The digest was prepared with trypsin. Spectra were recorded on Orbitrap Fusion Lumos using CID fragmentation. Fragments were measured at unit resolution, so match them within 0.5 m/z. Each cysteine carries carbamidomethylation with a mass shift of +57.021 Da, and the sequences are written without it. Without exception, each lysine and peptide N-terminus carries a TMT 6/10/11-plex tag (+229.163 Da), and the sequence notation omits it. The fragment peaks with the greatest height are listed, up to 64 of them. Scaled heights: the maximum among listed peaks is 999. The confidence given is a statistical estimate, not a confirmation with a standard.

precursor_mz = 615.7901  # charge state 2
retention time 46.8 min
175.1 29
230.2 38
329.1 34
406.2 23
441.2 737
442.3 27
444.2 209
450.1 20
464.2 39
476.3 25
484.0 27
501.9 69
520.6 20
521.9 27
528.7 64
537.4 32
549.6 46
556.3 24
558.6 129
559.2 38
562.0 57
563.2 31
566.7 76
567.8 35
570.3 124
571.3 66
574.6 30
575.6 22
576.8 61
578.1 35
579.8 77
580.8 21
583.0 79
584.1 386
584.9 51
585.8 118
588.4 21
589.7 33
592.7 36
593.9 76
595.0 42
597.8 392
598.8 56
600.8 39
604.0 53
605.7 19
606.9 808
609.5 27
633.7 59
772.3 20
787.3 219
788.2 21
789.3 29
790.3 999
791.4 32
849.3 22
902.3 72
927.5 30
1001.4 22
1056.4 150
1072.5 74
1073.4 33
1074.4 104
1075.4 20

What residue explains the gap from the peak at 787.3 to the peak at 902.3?
Gap: 115.0 | Match: aspartate (D) | Residue mass: 115.0

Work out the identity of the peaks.
175.1  y1 +R
441.2  y3 +HE
556.3  y4 +D
787.3  y6 +CA
902.3  y7 +D
329.1  b1 +V
444.2  b2 +D
790.3  b5 +CAD
927.5  b6 +H
1056.4  b7 +E
772.3  b5-H2O
606.9  parent-H2O^2
442.3  y3 isotope
788.2  y6 isotope
791.4  b5 isotope

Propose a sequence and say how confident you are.
VDCADHER
Confidence: 0.99

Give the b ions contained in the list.
b1, b2, b5, b6 and b7.